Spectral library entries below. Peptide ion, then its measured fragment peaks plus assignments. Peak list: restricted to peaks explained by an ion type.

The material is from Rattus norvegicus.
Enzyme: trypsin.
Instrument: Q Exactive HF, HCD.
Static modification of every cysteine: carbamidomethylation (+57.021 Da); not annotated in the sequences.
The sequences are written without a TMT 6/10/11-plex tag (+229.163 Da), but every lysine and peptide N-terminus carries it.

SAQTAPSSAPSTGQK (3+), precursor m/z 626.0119
157.098 = 13.53 "int. PS-CO"
167.082 = 9.77 "int. PS-H2O"
185.093 = 16.64 "int. PS"
230.171 = 28.78 "cleaved tag"
254.113 = 22.41 "int. PSS-H2O"
272.124 = 6.28 "int. PSS"
343.159 = 7.20 "int. APSS"
376.276 = 32.62 "y1"
388.239 = 5.94 "b2"
423.749 = 29.81 "y6 2+"
504.336 = 13.65 "y2"
516.299 = 12.35 "b3"
561.356 = 37.21 "y3"
589.353 = 3.68 "a4"
599.334 = 14.15 "b4-H2O"
617.349 = 32.54 "b4"
660.386 = 8.33 "a5"
662.403 = 23.80 "y4"
670.378 = 13.60 "b5-H2O"
688.384 = 100.00 "b5"
749.436 = 19.95 "y5"
844.476 = 29.88 "a7"
846.490 = 96.63 "y6"
872.471 = 7.06 "b7"
917.535 = 4.87 "y7"
941.491 = 10.17 "b8-H2O"
959.499 = 8.08 "b8"
1002.540 = 7.03 "a9"
1012.526 = 9.31 "b9-H2O"
1030.543 = 17.53 "b9"
1188.649 = 5.87 "y10"
P(correct): 0.99

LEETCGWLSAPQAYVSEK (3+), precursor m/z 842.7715
101.072 = 4.22 "imm Q"
136.076 = 5.02 "imm Y"
159.092 = 92.48 "imm W"
198.123 = 8.67 "int. PQ-CO"
216.113 = 9.88 "int. GW-CO"
226.118 = 55.32 "int. PQ"
230.170 = 14.86 "cleaved tag"
244.108 = 11.80 "int. GW"
297.155 = 53.71 "int. APQ"
343.254 = 4.24 "b1"
368.193 = 4.61 "int. APQA"
376.276 = 33.69 "y1"
460.219 = 22.13 "int. PQAY"
472.299 = 6.25 "b2"
505.319 = 24.01 "y2"
559.285 = 7.65 "int. PQAYV"
567.307 = 6.56 "y8-NH3 2+"
575.818 = 34.72 "y8 2+"
592.350 = 100.00 "y3"
601.341 = 11.79 "b3"
691.420 = 56.49 "y4"
702.387 = 13.65 "b4"
834.427 = 5.61 "a5"
844.400 = 3.91 "b5-H2O"
854.483 = 49.00 "y5"
862.418 = 25.17 "b5"
919.440 = 84.81 "b6"
925.520 = 39.92 "y6"
1036.552 = 3.91 "y7-NH3"
1053.576 = 6.60 "y7"
1077.525 = 15.45 "a7"
1105.519 = 47.02 "b7"
1150.631 = 85.64 "y8"
1218.605 = 21.35 "b8"
1221.663 = 6.26 "y9"
1287.628 = 11.66 "b9-H2O"
1305.636 = 21.17 "b9"
1308.699 = 13.79 "y10"
1358.663 = 20.20 "b10-H2O"
1376.672 = 27.34 "b10"
P(correct): 0.99